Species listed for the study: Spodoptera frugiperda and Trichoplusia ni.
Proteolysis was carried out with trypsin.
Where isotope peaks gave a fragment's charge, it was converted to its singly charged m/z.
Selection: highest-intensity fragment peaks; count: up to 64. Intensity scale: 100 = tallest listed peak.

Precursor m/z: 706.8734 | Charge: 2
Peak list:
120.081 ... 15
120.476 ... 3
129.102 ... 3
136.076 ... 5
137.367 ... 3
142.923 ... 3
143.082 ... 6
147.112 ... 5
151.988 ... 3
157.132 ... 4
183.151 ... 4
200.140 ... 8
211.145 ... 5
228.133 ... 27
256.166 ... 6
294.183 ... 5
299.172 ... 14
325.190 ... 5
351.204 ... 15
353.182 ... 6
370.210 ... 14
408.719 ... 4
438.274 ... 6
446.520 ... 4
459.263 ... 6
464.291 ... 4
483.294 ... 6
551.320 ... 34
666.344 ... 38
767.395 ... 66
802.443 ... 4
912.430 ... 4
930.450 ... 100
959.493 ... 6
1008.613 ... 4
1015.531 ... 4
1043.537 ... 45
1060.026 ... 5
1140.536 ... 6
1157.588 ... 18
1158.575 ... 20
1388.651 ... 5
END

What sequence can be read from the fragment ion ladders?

The neutral mass calculated from the precursor m/z 706.8734 and charge 2+ is 1411.732 Da.

y ions: C-terminus first, starting mass water plus a proton (19.018):
y1 147.112: +128.094 = K
y2 294.183: +147.071 = F
y3 351.204: +57.021 = G
y4 464.291: +113.087 = L/I
y5 551.320: +87.029 = S
y6 666.344: +115.024 = maybe D
y7 767.395: +101.051 = T
y8 930.450: +163.055 = Y
y9 1043.537: +113.087 = L/I
y10 1157.588: +114.051 = N
From the final y ion to the whole peptide (MH+): 255.15 = a gap consistent with R + V

b series, N-terminal residue first, counted from a proton (1.007):
b2 143.082: +142.075 = maybe A + A
b3 256.166: +113.084 = L/I
b4 370.210: +114.044 = N
b5 483.294: +113.084 = L/I

Combined: [142.075 Da]LNLYT[115.024 Da]SLGFK. These steps give only the mass of each gap. L stands for leucine or isoleucine, which have the same mass.

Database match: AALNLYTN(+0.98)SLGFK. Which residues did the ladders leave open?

AA weighs 142.074, for the gap of 142.075.
N(+0.98) weighs 115.027, for the gap of 115.024.
Calculated mass 1411.735 Da; observed 1411.732 Da.

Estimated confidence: 99%
Peak identities:
y8	930.450
y7	767.395
y9	1043.537
y6	666.344
y5	551.320
internal-LN	228.133
y10	1157.588
imm(F)	120.081
y3	351.204
internal-ALN	299.172
b4	370.210
internal-LN-CO	200.140
b5	483.294
b3	256.166
b2	143.082
b4-NH3	353.182
imm(Y)	136.076
y1	147.112
y2	294.183
y4	464.291
y1-H2O	129.102